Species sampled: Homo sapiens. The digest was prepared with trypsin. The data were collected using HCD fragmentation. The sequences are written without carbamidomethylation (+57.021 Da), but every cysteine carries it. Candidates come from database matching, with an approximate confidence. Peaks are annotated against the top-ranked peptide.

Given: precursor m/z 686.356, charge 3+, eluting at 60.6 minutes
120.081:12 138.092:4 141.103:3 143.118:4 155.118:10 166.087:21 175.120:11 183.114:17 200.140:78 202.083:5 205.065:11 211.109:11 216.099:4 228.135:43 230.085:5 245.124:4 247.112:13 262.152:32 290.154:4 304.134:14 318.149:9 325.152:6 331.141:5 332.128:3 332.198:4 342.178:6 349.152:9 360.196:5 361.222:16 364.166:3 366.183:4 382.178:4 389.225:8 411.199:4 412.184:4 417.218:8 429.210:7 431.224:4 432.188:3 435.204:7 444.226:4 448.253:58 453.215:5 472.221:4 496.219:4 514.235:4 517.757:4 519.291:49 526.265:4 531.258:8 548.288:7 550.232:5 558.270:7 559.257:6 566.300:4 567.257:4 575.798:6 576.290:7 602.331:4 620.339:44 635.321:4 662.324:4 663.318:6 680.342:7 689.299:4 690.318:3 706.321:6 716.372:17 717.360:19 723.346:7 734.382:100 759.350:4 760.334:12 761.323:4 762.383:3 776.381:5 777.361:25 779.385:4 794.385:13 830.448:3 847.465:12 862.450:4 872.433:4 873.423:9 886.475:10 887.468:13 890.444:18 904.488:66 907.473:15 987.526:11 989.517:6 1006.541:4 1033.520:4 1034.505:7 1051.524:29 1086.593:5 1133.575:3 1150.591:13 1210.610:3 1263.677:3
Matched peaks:
120.081 immonium F
175.120 y1
200.140 a2
202.083 int. NS
205.065 int. M(+15.99)G
211.109 b2-NH3
216.099 int. NT
228.135 b2
245.124 y2-NH3
247.112 int. VM(+15.99)
262.152 y2
304.134 int. VM(+15.99)G
318.149 int. M(+15.99)GL
325.152 b3-NH3
331.141 int. NSF-H2O
332.198 int. FAI
342.178 b3
349.152 int. NSF
360.196 int. IVM(+15.99)
361.222 y3
364.166 int. SFF-H2O
366.183 int. FFA
382.178 int. SFF
411.199 b4-H2O
412.184 b4-NH3
417.218 int. IVM(+15.99)G
429.210 b4
431.224 y4-NH3
448.253 y4
453.215 int. SFFA
496.219 int. NSFF
517.757 y10-NH3²⁺
519.291 y5
526.265 y10²⁺
558.270 b5-H2O
559.257 b5-NH3
575.798 y11²⁺
602.331 y6-H2O
620.339 y6
706.321 b6-NH3
716.372 y7-H2O
717.360 y7-NH3
723.346 b6
734.382 y7
776.381 b7-H2O
777.361 b7-NH3
794.385 b7
847.465 y8
886.475 y9-H2O
887.468 y9-NH3
890.444 b8-NH3
904.488 y9
907.473 b8
987.526 y10-CH4SO
989.517 b9-NH3
1006.541 b9
1033.520 y10-H2O
1034.505 y10-NH3
1051.524 y10
1086.593 y11-CH4SO
1133.575 y11-NH3
1150.591 y11
1263.677 y12
Best candidate: NLNSFFAIVM(+15.99)GLNTASVSR - 0.99
Chemical formula: C90H145N25O28S
Theoretical neutral mass: 2056.0412 Da
Share of listed intensity explained: 81%
Bond coverage: 16 of 18
Protein: Rap guanine nucleotide exchange factor 5 (RAPGEF5, Q92565)
Location: 432-450
Protein's organism: Homo sapiens
Measured neutral mass: 2056.046 Da